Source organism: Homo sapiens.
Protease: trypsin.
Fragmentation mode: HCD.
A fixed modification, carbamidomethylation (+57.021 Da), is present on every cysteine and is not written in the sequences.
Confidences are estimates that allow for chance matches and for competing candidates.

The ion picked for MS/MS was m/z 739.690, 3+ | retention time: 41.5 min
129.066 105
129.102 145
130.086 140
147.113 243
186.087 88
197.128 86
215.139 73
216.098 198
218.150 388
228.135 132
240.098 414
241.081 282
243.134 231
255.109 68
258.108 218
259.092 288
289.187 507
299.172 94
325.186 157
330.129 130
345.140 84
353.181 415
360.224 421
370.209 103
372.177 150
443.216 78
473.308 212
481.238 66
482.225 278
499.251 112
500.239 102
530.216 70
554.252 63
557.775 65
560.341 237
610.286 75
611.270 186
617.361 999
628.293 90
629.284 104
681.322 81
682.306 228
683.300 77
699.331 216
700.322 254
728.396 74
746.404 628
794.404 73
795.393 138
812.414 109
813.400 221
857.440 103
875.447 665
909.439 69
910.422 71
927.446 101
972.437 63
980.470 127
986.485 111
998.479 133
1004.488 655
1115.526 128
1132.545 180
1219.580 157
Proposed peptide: QQLEEALN[Deamidated]ASQEEEGSLAAAK
Confidence: 0.95
PTMs: deamidation on N8
Molecular formula: C91H149N25O39
Calculated mass: 2216.0445 Da
Cleavages seen: 18 of 20
Species: Homo sapiens
Order taken from the database: Q1-L3
Fragment assignments: y1-H2O+ 129.102, y1-NH3+ 130.086, y1+ 147.113, internal LE-CO 215.139, internal SQ 216.098, y2+ 218.150, b2-NH3+ 240.098, internal EE-H2O 241.081, internal LE 243.134, internal QE 258.108, internal EE 259.092, y3+ 289.187, internal EEA 330.129, internal SQE 345.140, b3-NH3+ 353.181, y4+ 360.224, b3+ 370.209, internal LEE 372.177, internal LEEA 443.216, y5+ 473.308, b4-H2O+ 481.238, b4-NH3+ 482.225, b4+ 499.251, internal QLEE 500.239, y11-H2O++ 557.775, y6+ 560.341, b5-NH3+ 611.270, y7+ 617.361, b5+ 628.293, b6-H2O+ 681.322, b6-NH3+ 682.306, b6+ 699.331, y8-H2O+ 728.396, y8+ 746.404, b7-H2O+ 794.404, y16++ 795.393, b7+ 812.414, y9-H2O+ 857.440, y9+ 875.447, b8-H2O+ 909.439, b8-NH3+ 910.422, b8+ 927.446, b9-H2O+ 980.470, y10-H2O+ 986.485, b9+ 998.479, y10+ 1004.488, y11-NH3+ 1115.526, y11+ 1132.545, y12+ 1219.580